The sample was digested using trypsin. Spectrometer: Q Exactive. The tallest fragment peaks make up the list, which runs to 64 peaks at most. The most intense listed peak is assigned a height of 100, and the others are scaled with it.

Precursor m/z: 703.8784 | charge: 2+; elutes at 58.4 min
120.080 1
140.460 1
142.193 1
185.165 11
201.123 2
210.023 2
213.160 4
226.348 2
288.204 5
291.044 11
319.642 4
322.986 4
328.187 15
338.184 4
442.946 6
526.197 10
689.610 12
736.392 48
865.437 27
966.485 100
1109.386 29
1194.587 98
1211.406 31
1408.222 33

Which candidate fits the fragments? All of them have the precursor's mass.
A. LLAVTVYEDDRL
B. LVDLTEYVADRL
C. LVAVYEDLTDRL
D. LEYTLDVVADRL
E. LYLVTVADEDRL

Option B.

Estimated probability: 99%
Interpreted peaks: 966.485 y8, 1194.587 y10, 736.392 y6, 865.437 y7, 328.187 b3, 185.165 a2, 288.204 y2, 213.160 b2